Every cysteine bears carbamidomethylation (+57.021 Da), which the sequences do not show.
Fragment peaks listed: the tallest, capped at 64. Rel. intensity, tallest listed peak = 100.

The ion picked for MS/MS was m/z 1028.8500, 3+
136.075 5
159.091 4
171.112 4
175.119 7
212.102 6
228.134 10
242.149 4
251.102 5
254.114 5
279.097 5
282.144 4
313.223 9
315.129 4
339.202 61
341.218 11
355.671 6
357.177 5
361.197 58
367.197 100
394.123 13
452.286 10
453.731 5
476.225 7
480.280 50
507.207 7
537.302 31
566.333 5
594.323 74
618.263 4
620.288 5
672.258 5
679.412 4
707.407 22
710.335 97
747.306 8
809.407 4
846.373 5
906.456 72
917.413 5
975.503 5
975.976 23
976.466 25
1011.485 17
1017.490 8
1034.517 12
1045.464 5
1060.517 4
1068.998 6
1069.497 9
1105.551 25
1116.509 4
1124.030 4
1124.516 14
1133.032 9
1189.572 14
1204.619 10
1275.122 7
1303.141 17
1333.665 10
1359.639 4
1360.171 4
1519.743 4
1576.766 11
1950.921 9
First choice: (pyro)-QAALLGGLIQDAPNYGWEVAQPVPHDWR 99%
PTMs: cyclisation to pyroglutamate on the N-terminus | Chemical formula: C142H206N38O40 | Calculated mass: 3083.5254 Da | Precursor error: +0.9 ppm | Matched intensity: 86% | Cleavages seen: 22 of 27 | Source protein: Thioredoxin reductase 2, mitochondrial (TXNRD2, Q9NNW7) | Position in protein: 99-126 | Organism: Homo sapiens | Measured neutral mass: 3083.528 Da | Order not shown by the fragments: Q1-A3, P13-Y15, P24-H25
Assigned peaks:
| m/z | ion |
|---|---|
| 136.08 | imm Y |
| 159.09 | imm W |
| 171.11 | int LG |
| 175.12 | y1 |
| 212.10 | int PN |
| 228.13 | int LGG |
| 242.15 | int IQ |
| 254.11 | b3 |
| 315.13 | int QDA |
| 339.20 | a4 |
| 341.22 | int LLGG |
| 355.67 | y5++ |
| 357.18 | int IQD |
| 361.20 | y2 |
| 367.20 | b4 |
| 452.29 | a5 |
| 453.73 | y7++ |
| 476.23 | y3 |
| 480.28 | b5 |
| 537.30 | b6 |
| 566.33 | a7 |
| 594.32 | b7 |
| 618.26 | int PNYGW |
| 679.41 | a8 |
| 707.41 | b8 |
| 710.34 | y5 |
| 747.31 | int PNYGWE |
| 809.41 | y6 |
| 906.46 | y7 |
| 1011.49 | y17++ |
| 1017.49 | y8-NH3 |
| 1034.52 | y8 |
| 1069.00 | y18++ |
| 1069.50 | y18++ 13C |
| 1105.55 | y9 |
| 1124.03 | y19-H2O++ |
| 1124.52 | y19-NH3++ |
| 1133.03 | y19++ |
| 1189.57 | y20++ |
| 1204.62 | y10 |
| 1303.14 | y23++ |
| 1333.67 | y11 |
| 1519.74 | y12 |
| 1576.77 | y13 |
| 1950.92 | y16 |

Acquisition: The sample was sourced from Homo sapiens. Dissociation method: HCD.